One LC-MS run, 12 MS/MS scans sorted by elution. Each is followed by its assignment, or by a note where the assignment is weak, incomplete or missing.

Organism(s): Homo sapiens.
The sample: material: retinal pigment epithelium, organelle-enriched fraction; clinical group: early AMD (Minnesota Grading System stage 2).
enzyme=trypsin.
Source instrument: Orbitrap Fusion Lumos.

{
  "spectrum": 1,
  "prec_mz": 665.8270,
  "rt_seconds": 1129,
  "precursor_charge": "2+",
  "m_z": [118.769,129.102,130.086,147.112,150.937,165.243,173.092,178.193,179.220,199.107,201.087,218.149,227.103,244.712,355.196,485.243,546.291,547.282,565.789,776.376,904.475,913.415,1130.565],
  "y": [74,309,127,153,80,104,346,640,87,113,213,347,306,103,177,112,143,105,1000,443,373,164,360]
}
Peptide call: AEPEKTEGAAEAK
P(correct): 99%
Modifications: none
Protein: Brain acid soluble protein 1 (BASP1, P80723)
Observed mass: 1329.639 Da
Interpreted peaks: 147.112 -> y1; 218.149 -> y2; 546.291 -> y6; 776.376 -> y8; 904.475 -> y9; 1130.565 -> y11; 565.789 -> y11++; 201.087 -> b2; 913.415 -> b9; 129.102 -> y1-H2O; 130.086 -> y1-NH3; 173.092 -> a2; 199.107 -> internal EP-CO; 227.103 -> internal EP; 355.196 -> internal PEK

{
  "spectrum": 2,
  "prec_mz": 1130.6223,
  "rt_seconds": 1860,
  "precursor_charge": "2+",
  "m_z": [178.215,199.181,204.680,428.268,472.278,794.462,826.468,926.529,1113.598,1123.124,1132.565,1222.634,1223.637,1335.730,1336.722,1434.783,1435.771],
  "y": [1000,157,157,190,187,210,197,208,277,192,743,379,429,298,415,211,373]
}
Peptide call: IIAGDKEVVIAQNDKHTGPVR
P(correct): 90%
Modifications: none
Protein: Protein transport protein Sec31A (SEC31A, O94979)
Observed mass: 2259.230 Da
Interpreted peaks: 428.268 -> y4; 794.462 -> y7; 1222.634 -> y11; 1335.730 -> y12; 1434.783 -> y13; 826.468 -> b8; 199.181 -> a2; 1223.637 -> y11 iso1; 1336.722 -> y12 iso1

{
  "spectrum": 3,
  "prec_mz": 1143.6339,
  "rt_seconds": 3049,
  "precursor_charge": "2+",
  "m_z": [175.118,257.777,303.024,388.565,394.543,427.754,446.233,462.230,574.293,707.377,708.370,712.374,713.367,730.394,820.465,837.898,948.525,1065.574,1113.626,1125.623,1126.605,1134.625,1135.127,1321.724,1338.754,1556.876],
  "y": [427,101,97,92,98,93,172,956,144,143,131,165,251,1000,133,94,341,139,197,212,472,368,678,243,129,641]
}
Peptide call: KLAAGHELQPLAIVDQRPSSR
P(correct): 90%
Modifications: none
Protein: Gap junction alpha-1 protein (GJA1, P17302)
Observed mass: 2285.253 Da
Interpreted peaks: 175.118 -> y1; 446.233 -> y4; 730.394 -> y6; 1338.754 -> y12; 707.377 -> b7; 820.465 -> b8; 948.525 -> b9; 1556.876 -> b15; 712.374 -> y6-H2O; 713.367 -> y6-NH3; 1321.724 -> y12-NH3; 1134.625 -> precursor-H2O++; 1135.127 -> precursor-NH3++

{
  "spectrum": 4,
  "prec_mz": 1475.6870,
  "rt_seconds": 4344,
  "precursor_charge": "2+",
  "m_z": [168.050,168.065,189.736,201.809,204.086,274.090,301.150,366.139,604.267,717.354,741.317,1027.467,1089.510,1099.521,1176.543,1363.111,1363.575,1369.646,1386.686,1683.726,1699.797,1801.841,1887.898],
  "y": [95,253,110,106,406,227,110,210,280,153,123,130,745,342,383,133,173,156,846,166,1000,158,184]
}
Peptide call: NSVDTATSSSLSTPSEPLSPTSSLGEERN
P(correct): 90%
Modifications: none
Protein: Glycogen [starch] synthase, muscle (GYS1, P13807)
Observed mass: 2949.359 Da
Interpreted peaks: 604.267 -> y5; 717.354 -> y6; 1089.510 -> y10; 1176.543 -> y11; 1386.686 -> y13; 1699.797 -> y16; 1887.898 -> y18; 301.150 -> b3; 1369.646 -> y13-NH3

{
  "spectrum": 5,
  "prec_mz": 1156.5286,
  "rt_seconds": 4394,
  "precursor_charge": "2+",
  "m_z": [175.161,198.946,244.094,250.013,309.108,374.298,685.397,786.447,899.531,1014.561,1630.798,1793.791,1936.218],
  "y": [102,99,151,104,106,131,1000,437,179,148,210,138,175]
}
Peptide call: SSSLGSYDDEQEDLTPAQLTR
P(correct): 90%
Modifications: none
Protein: Protein FAM13A (FAM13A, O94988)
Observed mass: 2311.043 Da
Interpreted peaks: 685.397 -> y6; 786.447 -> y7; 899.531 -> y8; 1014.561 -> y9; 1793.791 -> y15; 244.094 -> b3-H2O

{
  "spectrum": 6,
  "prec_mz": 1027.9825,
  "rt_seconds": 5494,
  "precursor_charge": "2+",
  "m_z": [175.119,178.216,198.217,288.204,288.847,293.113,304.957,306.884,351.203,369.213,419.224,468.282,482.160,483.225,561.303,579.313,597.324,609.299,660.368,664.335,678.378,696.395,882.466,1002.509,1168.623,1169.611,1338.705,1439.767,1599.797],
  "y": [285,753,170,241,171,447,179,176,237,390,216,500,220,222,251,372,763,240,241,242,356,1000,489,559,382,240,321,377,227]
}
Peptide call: YEYC[Carbamidomethyl]TGLAEYLQFNKR
P(correct): 90%
Modifications: carbamidomethylation on C4
Protein: Platelet-activating factor acetylhydrolase 2, cytoplasmic (PAFAH2, Q99487)
Observed mass: 2053.950 Da
Interpreted peaks: 175.119 -> y1; 1168.623 -> y9; 1338.705 -> y11; 1439.767 -> y12; 1599.797 -> y13; 293.113 -> b2

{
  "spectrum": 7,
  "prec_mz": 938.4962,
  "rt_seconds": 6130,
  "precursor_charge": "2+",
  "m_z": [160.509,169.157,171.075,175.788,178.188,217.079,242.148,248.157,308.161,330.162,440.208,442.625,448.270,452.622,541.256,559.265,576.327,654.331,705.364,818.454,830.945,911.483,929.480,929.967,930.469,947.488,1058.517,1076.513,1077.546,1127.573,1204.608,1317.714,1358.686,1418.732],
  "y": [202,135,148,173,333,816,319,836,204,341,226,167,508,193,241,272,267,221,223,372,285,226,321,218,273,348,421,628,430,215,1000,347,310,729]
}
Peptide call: SEIQTLKEEIEQSLTK
P(correct): 99%
Modifications: none
Protein: E3 ubiquitin/ISG15 ligase TRIM25 (TRIM25, Q14258)
Observed mass: 1874.978 Da
Interpreted peaks: 248.157 -> y2; 448.270 -> y4; 576.327 -> y5; 705.364 -> y6; 818.454 -> y7; 947.488 -> y8; 1317.714 -> y11; 217.079 -> b2; 330.162 -> b3; 559.265 -> b5; 929.480 -> b8; 1058.517 -> b9; 930.469 -> y8-NH3; 440.208 -> b4-H2O; 541.256 -> b5-H2O; 654.331 -> b6-H2O; 911.483 -> b8-H2O; 929.967 -> precursor-NH3++; 242.148 -> internal IQ

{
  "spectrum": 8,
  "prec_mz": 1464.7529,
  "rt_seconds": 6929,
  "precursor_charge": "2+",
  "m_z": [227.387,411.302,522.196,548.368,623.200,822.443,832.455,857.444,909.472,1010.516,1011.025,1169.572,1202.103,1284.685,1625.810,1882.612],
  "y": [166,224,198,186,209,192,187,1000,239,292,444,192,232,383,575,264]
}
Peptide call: GLGGLQPAQSPPLSPEDSLGAVGPASLEQR
P(correct): 60%
Observed mass: 2927.491 Da
Interpreted peaks: 857.444 -> y8; 1284.685 -> y13; 1625.810 -> y16; 1010.516 -> y20++; 1202.103 -> y24++; 822.443 -> b9; 909.472 -> b10; 1011.025 -> y20++ iso1

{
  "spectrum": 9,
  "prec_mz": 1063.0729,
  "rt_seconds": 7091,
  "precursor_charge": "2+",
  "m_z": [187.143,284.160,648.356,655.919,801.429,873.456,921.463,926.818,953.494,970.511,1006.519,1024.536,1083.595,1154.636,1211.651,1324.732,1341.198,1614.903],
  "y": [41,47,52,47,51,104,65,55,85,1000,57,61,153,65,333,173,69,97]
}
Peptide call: TLSLSGNQLGALPPQLC[Carbamidomethyl]SLR
P(correct): 90%
Modifications: carbamidomethylation on C17
Protein: Leucine-rich repeat-containing protein 57 (LRRC57, Q8N9N7)
Observed mass: 2124.131 Da
Interpreted peaks: 648.356 -> y5; 873.456 -> y7; 970.511 -> y8; 1083.595 -> y9; 1154.636 -> y10; 1211.651 -> y11; 1324.732 -> y12; 284.160 -> b3-H2O; 953.494 -> b10-H2O; 1024.536 -> b11-H2O; 187.143 -> a2

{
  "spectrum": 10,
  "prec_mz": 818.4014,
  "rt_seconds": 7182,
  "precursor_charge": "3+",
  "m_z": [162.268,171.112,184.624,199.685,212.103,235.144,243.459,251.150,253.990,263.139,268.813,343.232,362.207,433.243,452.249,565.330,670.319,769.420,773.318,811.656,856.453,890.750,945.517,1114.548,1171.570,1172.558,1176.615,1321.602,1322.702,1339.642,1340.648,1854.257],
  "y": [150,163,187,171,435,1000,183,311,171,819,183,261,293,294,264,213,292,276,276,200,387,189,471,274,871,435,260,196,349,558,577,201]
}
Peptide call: YVVALQDNPNPAGEESGFLSFAK
P(correct): 90%
Modifications: none
Protein: Unconventional myosin-VIIa (MYO7A, Q13402)
Observed mass: 2452.182 Da
Interpreted peaks: 452.249 -> y4; 565.330 -> y5; 769.420 -> y7; 856.453 -> y8; 1171.570 -> y11; 670.319 -> y13++; 263.139 -> b2; 362.207 -> b3; 433.243 -> b4; 1114.548 -> b10; 1339.642 -> b13; 235.144 -> a2; 171.112 -> internal VA; 212.103 -> internal NP; 1340.648 -> b13 iso1

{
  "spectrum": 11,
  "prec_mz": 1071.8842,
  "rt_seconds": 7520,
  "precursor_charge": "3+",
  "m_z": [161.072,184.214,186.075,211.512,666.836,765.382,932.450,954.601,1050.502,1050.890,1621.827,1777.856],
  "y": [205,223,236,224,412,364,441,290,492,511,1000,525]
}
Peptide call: GRPEPLDLHLGM[Oxidation]FLPTLLHQATAEQQER
P(correct): 60%
Observed mass: 3212.631 Da
Interpreted peaks: 932.450 -> y8; 1621.827 -> y14; 765.382 -> b7; 666.836 -> b12++

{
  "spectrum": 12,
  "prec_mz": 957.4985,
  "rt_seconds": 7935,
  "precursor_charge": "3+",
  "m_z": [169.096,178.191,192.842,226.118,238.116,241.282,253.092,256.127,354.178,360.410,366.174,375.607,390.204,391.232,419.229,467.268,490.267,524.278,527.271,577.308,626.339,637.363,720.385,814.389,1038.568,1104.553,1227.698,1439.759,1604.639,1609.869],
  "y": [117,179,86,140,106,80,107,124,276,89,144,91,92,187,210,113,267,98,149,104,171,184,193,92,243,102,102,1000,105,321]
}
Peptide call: [Gln->pyro-Glu]-QPIPASSMPQQIGIPTSSLTQVVHSAGR
P(correct): 90%
Modifications: cyclisation to pyroglutamate on the N-terminus
Protein: Serine/threonine-protein kinase WNK1 (WNK1, Q9H4A3)
Observed mass: 2869.474 Da
Interpreted peaks: 390.204 -> y4; 527.271 -> y5; 626.339 -> y6; 1439.759 -> y14; 720.385 -> y14++; 1609.869 -> y16; 1038.568 -> y20++; 419.229 -> b4; 490.267 -> b5; 577.308 -> b6; 391.232 -> a4; 169.096 -> internal PA; 226.118 -> internal PQ; 354.178 -> internal PQQ